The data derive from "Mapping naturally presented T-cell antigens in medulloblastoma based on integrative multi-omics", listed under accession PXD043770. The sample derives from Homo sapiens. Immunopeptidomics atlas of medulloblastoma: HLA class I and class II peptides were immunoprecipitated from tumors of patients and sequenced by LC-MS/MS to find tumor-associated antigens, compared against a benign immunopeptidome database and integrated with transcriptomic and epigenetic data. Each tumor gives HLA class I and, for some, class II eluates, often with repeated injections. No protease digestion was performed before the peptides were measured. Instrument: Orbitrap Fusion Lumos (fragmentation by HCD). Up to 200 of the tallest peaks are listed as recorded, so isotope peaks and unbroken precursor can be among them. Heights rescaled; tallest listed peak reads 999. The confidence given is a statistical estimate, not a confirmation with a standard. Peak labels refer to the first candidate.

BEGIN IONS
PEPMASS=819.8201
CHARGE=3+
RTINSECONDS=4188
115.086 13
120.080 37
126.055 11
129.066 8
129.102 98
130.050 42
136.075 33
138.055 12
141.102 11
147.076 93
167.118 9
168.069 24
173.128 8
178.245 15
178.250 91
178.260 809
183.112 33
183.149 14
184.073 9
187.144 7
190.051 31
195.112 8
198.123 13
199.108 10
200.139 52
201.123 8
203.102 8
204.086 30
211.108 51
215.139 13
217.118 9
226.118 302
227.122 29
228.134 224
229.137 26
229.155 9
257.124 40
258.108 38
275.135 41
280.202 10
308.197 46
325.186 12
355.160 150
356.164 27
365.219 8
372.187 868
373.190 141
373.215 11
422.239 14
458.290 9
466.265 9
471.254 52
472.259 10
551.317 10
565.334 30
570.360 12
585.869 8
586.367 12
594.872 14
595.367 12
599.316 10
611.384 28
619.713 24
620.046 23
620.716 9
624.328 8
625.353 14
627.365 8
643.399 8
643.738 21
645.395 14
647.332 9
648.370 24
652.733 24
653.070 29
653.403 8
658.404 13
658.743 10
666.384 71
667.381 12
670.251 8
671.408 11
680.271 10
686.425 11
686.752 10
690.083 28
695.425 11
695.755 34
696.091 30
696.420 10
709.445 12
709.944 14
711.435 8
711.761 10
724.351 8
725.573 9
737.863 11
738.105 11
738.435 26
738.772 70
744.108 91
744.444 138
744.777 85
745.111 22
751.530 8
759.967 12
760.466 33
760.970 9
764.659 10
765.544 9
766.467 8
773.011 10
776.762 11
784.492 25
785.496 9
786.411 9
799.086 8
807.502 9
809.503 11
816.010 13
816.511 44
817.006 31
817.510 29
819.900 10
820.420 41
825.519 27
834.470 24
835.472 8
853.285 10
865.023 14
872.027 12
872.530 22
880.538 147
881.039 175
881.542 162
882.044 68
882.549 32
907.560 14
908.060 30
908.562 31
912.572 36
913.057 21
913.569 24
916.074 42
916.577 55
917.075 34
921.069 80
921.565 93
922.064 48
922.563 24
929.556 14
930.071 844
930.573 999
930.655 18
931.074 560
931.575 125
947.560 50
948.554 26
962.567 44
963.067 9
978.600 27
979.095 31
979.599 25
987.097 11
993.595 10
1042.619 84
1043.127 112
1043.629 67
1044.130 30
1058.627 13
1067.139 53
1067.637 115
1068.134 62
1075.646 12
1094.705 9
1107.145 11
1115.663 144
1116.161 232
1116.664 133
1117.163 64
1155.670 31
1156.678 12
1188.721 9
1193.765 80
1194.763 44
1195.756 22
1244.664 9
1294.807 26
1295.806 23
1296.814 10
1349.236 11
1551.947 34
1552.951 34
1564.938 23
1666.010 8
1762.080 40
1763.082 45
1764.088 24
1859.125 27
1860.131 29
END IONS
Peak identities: 147.076 is y1 +Q; 275.135 is y2 +Q; 372.187 is y3 +P; 471.254 is y4 +V; 599.316 is y5 +Q; 1155.670 is y10; 1564.938 is y14; 1067.139 is y20++; 711.761 is y20+++; 1115.663 is y21++ +P; 744.108 is y21+++; 228.134 is b2 +IN; 325.186 is b3 +P; 422.239 is b4 +P; 1859.125 is b18; 930.071 is b18++; 129.066 is y1-H2O; 130.050 is y1-NH3; 257.124 is y2-H2O; 258.108 is y2-NH3; 355.160 is y3-NH3; 1058.627 is y20-NH3++; 1107.145 is y21-NH3++; 211.108 is b2-NH3; 921.069 is b18-H2O++; 200.139 is a2; 167.118 is internal PP-CO; 173.128 is internal TV-CO; 183.112 is internal TV-H2O; 187.144 is internal LT-CO; 195.112 is internal PP; 198.123 is internal PQ-CO; 199.108 is internal TP; 201.123 is internal TV; 215.139 is internal LT; 226.118 is internal PQ; 308.197 is internal PPI; 365.219 is internal PPIG; 466.265 is internal PPIGT; 565.334 is internal PPIGTV; 227.122 is internal PQ iso1; 229.137 is b2 iso1; 356.164 is y3-NH3 iso1; 373.190 is y3 iso1; 472.259 is y4 iso1; 744.444 is y21+++ iso1; 744.777 is y21+++ iso2; 745.111 is y21+++ iso3; 921.565 is b18-H2O++ iso1; 922.064 is b18-H2O++ iso2; 922.563 is b18-H2O++ iso3; 930.573 is b18++ iso1; 931.074 is b18++ iso2; 931.575 is b18++ iso3; 1067.637 is y20++ iso1; 1068.134 is y20++ iso2; 1116.161 is y21++ iso1; 1116.664 is y21++ iso2; 1117.163 is y21++ iso3; 1156.678 is y10 iso1; 1860.131 is b18 iso1
Sequence: INPPIGTVTPALKLTKTIQVPQQ
Match confidence: 0.90
Also possible: none in contention
Modifications: none; Theoretical neutral mass: 2456.4366 Da; Precursor mass error: +0.7 ppm; Share of listed intensity explained: 60%; Cleavages seen: 10 of 22; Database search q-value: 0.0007; Taxon: Homo sapiens; Neutral mass: 2456.438 Da